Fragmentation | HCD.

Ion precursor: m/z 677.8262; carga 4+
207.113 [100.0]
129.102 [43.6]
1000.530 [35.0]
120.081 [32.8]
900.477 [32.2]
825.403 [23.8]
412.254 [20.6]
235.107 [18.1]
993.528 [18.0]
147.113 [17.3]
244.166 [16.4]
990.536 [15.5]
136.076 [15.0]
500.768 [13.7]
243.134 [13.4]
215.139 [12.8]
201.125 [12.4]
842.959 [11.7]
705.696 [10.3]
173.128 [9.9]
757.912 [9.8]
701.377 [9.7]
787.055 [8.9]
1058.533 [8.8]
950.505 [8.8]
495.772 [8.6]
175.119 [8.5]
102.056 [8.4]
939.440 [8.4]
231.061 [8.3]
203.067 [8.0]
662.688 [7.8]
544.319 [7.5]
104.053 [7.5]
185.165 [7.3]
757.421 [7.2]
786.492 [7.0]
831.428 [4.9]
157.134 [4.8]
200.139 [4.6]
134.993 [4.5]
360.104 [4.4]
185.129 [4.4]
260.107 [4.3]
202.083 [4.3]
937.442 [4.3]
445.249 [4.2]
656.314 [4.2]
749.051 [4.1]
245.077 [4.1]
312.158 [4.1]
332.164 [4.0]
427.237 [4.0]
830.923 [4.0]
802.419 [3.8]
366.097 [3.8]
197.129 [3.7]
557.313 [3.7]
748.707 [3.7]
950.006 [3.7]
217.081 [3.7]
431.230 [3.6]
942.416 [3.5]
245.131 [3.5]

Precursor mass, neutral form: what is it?
First m/z − 1.00728, then × 4: 2707.276 Da.

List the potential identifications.
SFDDEESVDGNRPSSAASAFKVPAPK
Posterior probability: 99%

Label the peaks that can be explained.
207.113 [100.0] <a2>
129.102 [43.6] <y1-H2O>
1000.530 [35.0] <?>
120.081 [32.8] <imm. F>
900.477 [32.2] <y18²⁺>
825.403 [23.8] <y24³⁺>
412.254 [20.6] <y4>
235.107 [18.1] <b2>
993.528 [18.0] <y20²⁺>
147.113 [17.3] <y1>
244.166 [16.4] <y2>
990.536 [15.5] <?>
136.076 [15.0] <?>
500.768 [13.7] <?>
243.134 [13.4] <?>
215.139 [12.8] <?>
201.125 [12.4] <?>
842.959 [11.7] <y17²⁺>
705.696 [10.3] <y21³⁺>
173.128 [9.9] <?>
757.912 [9.8] <?>
701.377 [9.7] <?>
787.055 [8.9] <y23³⁺>
1058.533 [8.8] <?>
950.505 [8.8] <?>
495.772 [8.6] <?>
175.119 [8.5] <?>
102.056 [8.4] <imm. E>
939.440 [8.4] <?>
231.061 [8.3] <internal DD>
203.067 [8.0] <internal DD-CO>
662.688 [7.8] <y20³⁺>
544.319 [7.5] <?>
104.053 [7.5] <?>
185.165 [7.3] <?>
757.421 [7.2] <y15²⁺>
786.492 [7.0] <y7>
831.428 [4.9] <?>
157.134 [4.8] <?>
200.139 [4.6] <?>
134.993 [4.5] <?>
360.104 [4.4] <internal DDE>
185.129 [4.4] <?>
260.107 [4.3] <?>
202.083 [4.3] <?>
937.442 [4.3] <?>
445.249 [4.2] <?>
656.314 [4.2] <?>
749.051 [4.1] <?>
245.077 [4.1] <internal DE>
312.158 [4.1] <?>
332.164 [4.0] <?>
427.237 [4.0] <?>
830.923 [4.0] <?>
802.419 [3.8] <?>
366.097 [3.8] <?>
197.129 [3.7] <internal VP>
557.313 [3.7] <?>
748.707 [3.7] <y22³⁺>
950.006 [3.7] <y19²⁺>
217.081 [3.7] <internal ES>
431.230 [3.6] <?>
942.416 [3.5] <?>
245.131 [3.5] <?>